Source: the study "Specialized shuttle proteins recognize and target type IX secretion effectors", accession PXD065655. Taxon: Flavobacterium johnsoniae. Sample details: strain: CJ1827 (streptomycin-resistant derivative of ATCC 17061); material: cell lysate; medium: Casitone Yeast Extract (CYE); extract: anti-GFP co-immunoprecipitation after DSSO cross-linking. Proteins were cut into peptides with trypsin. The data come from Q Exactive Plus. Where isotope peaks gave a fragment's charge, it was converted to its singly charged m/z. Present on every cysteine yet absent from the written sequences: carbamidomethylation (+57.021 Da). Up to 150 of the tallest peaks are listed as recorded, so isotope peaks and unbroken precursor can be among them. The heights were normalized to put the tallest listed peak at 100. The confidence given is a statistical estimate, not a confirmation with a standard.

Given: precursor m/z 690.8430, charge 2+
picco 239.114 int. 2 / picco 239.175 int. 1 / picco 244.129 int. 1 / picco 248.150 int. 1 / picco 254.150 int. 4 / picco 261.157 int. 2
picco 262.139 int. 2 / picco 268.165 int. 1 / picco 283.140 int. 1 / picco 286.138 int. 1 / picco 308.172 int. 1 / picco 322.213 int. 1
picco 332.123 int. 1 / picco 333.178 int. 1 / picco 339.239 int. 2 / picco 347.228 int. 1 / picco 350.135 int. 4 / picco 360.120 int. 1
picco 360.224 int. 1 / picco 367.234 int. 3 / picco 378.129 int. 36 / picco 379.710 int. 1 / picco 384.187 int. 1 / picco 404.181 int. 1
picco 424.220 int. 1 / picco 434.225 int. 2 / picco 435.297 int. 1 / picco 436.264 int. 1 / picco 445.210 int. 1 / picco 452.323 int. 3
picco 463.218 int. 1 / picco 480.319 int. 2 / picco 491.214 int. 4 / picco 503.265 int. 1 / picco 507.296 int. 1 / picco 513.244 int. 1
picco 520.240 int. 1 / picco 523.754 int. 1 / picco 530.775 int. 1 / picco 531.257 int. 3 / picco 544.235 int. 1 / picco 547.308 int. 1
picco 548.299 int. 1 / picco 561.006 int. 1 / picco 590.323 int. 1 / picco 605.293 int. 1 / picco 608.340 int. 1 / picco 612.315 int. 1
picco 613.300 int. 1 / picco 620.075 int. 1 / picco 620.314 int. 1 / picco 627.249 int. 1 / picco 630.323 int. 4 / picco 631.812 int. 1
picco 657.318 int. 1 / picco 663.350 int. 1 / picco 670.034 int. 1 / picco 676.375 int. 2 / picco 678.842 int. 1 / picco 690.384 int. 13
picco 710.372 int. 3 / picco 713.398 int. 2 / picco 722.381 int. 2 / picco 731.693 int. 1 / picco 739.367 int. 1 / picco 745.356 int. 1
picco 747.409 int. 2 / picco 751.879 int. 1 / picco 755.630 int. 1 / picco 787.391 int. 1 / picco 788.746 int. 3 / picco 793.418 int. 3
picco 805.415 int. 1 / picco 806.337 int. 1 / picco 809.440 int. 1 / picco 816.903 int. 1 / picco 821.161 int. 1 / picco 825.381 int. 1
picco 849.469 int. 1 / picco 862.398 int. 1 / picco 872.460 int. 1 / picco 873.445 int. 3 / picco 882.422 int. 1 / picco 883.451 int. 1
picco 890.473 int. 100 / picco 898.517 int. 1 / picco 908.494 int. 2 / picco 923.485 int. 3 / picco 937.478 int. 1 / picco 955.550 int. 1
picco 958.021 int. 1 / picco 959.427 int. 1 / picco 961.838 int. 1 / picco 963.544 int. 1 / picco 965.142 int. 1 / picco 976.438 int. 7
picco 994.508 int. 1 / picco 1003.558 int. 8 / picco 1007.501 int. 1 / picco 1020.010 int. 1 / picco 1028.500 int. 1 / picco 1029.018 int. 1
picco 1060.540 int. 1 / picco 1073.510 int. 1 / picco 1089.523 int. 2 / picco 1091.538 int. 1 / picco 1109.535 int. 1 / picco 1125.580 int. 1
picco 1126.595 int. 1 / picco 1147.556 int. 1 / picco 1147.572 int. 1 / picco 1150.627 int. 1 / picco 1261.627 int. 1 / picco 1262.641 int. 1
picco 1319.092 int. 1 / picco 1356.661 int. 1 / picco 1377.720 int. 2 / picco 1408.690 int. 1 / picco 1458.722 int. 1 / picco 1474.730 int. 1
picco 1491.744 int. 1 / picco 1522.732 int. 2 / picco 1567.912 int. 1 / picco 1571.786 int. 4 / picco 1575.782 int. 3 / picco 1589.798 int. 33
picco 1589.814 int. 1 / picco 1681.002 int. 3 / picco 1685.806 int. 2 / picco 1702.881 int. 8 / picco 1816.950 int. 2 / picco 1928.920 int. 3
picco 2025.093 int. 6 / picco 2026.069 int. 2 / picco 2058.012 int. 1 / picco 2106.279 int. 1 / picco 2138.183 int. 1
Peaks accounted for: 261.157 y(2) +NK | 360.224 y(3) +V | 507.296 y(4) +F | 608.340 y(5) +T | 722.381 y(6) +N | 793.418 y(7) +A | 890.473 y(8) +P | 1003.558 y(9) +L | 1150.627 y(10) +F | 378.129 b(3) +DDF | 491.214 b(4) +L | 244.129 y(2)-NH3 | 872.460 y(8)-H2O | 873.445 y(8)-NH3 | 360.120 b(3)-H2O | 350.135 a(3) | 463.218 a(4) | 283.140 PAN internal | 384.187 PANT internal | 531.257 PANTF internal | 630.323 PANTFV internal
Proposed sequence: DDFLPANTFVNK (firm, 99%)
PTMs: none
Elemental formula: C63H93N15O20
Precursor mass error: -0.5 ppm
Matched intensity: 49%
Cleavages seen: 9 of 11
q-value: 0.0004
Organism: Flavobacterium johnsoniae